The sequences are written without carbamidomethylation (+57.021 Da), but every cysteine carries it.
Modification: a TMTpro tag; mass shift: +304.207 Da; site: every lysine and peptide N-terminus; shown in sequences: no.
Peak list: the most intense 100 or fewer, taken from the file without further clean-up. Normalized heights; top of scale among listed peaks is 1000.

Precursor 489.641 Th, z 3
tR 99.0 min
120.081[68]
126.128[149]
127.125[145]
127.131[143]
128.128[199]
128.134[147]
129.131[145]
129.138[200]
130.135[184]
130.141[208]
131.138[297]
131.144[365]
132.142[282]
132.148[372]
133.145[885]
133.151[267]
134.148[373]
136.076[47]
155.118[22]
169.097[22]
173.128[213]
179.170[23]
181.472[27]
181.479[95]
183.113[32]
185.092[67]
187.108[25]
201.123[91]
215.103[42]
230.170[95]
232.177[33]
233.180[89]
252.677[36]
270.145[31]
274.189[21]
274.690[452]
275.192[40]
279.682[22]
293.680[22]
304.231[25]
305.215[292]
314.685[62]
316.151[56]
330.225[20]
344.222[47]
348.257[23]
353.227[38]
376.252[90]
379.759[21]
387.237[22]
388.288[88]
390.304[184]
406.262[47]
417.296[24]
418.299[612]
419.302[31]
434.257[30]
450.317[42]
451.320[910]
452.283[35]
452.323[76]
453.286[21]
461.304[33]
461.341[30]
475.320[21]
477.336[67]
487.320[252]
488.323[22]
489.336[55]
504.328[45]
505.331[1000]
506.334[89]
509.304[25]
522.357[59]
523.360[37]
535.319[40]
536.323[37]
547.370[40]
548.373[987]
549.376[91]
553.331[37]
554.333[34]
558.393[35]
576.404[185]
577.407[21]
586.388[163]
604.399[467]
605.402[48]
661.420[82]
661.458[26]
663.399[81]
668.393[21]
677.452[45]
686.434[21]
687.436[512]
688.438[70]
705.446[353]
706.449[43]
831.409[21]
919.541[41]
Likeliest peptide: LSVTVDPK, 99%
PTMs: only the fixed ones
Elemental formula: C54[13C]14H117N11[15N]4O19
Intensity explained: 86%
Cleavages seen: 7 of 7
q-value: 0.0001
Stretches of unproven order: none
Explained peaks: 451.32 [y1], 548.37 [y2], 274.69 [y2²⁺], 663.40 [y3], 418.30 [b1], 505.33 [b2], 604.40 [b3], 705.45 [b4], 919.54 [b6], 487.32 [b2-H2O], 586.39 [b3-H2O], 687.44 [b4-H2O], 390.30 [a1], 477.34 [a2], 576.40 [a3], 677.45 [a4], 169.10 [internal SV-H2O], 173.13 [internal VT-CO], 183.11 [internal VT-H2O], 187.11 [internal SV], 201.12 [internal VT], 215.10 [internal VD], 316.15 [internal TVD], 305.22 [intact tag], 126.13 [reporter], 127.13 [reporter], 127.13 [reporter], 128.13 [reporter], 128.13 [reporter], 129.13 [reporter], 129.14 [reporter], 130.14 [reporter], 130.14 [reporter], 131.14 [reporter], 131.14 [reporter], 132.14 [reporter], 132.15 [reporter], 133.15 [reporter], 133.15 [reporter], 134.15 [reporter], 275.19 [y2²⁺+i], 419.30 [b1+i], 452.32 [y1+i], 488.32 [b2-H2O+i], 506.33 [b2+i], 549.38 [y2+i], 577.41 [a3+i], 605.40 [b3+i], 688.44 [b4-H2O+i], 706.45 [b4+i]

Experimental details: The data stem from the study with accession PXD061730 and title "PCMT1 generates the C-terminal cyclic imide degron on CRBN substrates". The study's record names Homo sapiens and Mus musculus. Conditions of this sample: run type: fraction series; material: hippocampus; tmt channels: wild type and Crbn knockout mice (4 each); fraction: 14. Protein cleavage by trypsin. Setup: Orbitrap Eclipse, HCD.